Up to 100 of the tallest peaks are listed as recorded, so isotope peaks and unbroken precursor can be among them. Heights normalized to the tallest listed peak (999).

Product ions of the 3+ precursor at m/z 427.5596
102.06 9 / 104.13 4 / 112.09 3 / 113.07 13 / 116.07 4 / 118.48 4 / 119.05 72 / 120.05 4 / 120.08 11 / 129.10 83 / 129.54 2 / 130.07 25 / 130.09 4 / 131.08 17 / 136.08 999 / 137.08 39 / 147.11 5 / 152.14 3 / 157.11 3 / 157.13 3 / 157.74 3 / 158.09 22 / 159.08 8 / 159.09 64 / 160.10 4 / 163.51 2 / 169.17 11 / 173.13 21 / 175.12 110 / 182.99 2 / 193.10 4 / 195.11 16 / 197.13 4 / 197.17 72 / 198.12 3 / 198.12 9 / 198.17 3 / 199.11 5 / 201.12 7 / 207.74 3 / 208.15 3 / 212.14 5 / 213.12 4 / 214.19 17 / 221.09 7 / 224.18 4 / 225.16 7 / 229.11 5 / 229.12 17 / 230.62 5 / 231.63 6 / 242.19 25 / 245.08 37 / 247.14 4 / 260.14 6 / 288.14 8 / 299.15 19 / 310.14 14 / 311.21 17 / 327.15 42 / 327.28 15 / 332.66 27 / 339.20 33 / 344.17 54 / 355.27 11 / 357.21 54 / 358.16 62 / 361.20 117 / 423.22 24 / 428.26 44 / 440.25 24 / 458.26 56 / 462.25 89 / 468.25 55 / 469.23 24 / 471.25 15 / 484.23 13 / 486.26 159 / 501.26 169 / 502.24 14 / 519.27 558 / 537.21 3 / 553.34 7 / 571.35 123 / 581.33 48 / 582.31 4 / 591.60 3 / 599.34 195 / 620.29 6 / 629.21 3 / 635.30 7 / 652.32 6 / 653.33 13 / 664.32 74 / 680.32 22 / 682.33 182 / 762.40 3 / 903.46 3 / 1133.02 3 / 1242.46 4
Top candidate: KLDELYGTWR (near certain, 99%)
Theoretical neutral mass: 1279.6561 Da; Share of listed intensity explained: 83%; Cleavages seen: 8 of 9; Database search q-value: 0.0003; From protein: Large ribosomal subunit protein uL4 (Rpl4, Q9D8E6); Protein positions: 259-268; Taxon: Mus musculus; Precursor neutral mass: 1279.657 Da; Order not fixed by the main ion series: K1-L2
Fragment assignments: 102.06: immonium E | 112.09: immonium R-NH3 | 131.08: internal GT-CO | 136.08: immonium Y | 137.08: immonium Y isotope | 157.11: y1-H2O | 158.09: y1-NH3 | 159.08: internal GT | 159.09: immonium W | 160.10: immonium W isotope | 175.12: y1 | 193.10: internal YG-CO | 201.12: internal LD-CO | 214.19: a2 | 221.09: internal YG | 224.18: b2-H2O | 225.16: b2-NH3 | 229.12: internal LD | 231.63: y3++ | 242.19: b2 | 245.08: internal DE | 260.14: y4++ | 288.14: internal TW | 332.66: y5-H2O++ | 339.20: b3-H2O | 344.17: y2-NH3 | 357.21: b3 | 358.16: internal LDE | 361.20: y2 | 458.26: a4 | 462.25: y3 | 468.25: b4-H2O | 469.23: b4-NH3 | 471.25: internal LDEL | 486.26: b4 | 501.26: y4-H2O | 502.24: y4-NH3 | 519.27: y4 | 571.35: a5 | 581.33: b5-H2O | 582.31: b5-NH3 | 599.34: b5 | 664.32: y5-H2O | 682.33: y5 | 762.40: b6

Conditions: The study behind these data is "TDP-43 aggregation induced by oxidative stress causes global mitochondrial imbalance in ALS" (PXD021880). Sample species: Mus musculus. The digestion used trypsin. MS used: Q Exactive HF. Multiply charged fragments may be listed at their singly charged m/z, since the data were charge-deconvoluted.